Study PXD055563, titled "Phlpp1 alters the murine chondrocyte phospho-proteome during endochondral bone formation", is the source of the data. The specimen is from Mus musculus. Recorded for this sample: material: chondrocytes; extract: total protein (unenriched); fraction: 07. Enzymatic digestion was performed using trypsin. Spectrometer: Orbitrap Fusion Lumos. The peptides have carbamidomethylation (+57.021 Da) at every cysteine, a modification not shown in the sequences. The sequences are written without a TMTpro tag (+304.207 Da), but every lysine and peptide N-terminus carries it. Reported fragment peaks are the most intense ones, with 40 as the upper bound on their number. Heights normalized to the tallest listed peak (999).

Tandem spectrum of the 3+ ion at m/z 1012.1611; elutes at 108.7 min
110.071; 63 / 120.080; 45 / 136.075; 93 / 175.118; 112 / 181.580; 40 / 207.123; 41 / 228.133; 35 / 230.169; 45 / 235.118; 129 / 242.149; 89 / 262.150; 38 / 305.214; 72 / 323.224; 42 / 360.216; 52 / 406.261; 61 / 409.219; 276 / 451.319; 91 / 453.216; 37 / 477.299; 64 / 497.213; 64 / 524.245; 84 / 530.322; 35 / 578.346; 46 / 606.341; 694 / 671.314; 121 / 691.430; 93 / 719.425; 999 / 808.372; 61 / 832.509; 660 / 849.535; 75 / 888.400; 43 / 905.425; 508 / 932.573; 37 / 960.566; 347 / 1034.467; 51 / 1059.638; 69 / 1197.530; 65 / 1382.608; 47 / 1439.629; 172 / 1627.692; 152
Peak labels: [(175.12, "y1 +R"), (262.15, "y2 +S"), (409.22, "y3 +F"), (524.25, "y4 +D"), (671.31, "y5 +F"), (808.37, "y6 +H"), (905.43, "y7 +P"), (453.22, "y7 2+"), (1034.47, "y8 +E"), (1197.53, "y9 +Y"), (1382.61, "y11 +GQ"), (1439.63, "y12 +G"), (1627.69, "y14 +GM"), (406.26, "b1 +T"), (477.30, "b2 +A"), (606.34, "b3 +E"), (719.43, "b4 +L"), (832.51, "b5 +L"), (960.57, "b6 +Q"), (1059.64, "b7 +V"), (888.40, "y7-NH3"), (578.35, "a3"), (691.43, "a4"), (932.57, "a6"), (207.12, "internal PH-CO"), (228.13, "internal QV"), (235.12, "internal PH"), (242.15, "internal LQ"), (497.21, "internal PHFD"), (110.07, "immonium H"), (120.08, "immonium F"), (136.08, "immonium Y"), (305.21, "intact tag")]
Candidate peptides:
* TAELLQVANYGMGGQYEPHFDFSR: confident, 99%
Modifications: only the fixed ones | Mass error: -0.0 ppm | Intensity explained: 93% | From protein: Prolyl 4-hydroxylase subunit alpha-2 (P4ha2, Q60716) | Position in protein: 414-437 | Protein's organism: Mus musculus | Order not fixed by the main ion series: A8-Y10, G11-M12, G14-Q15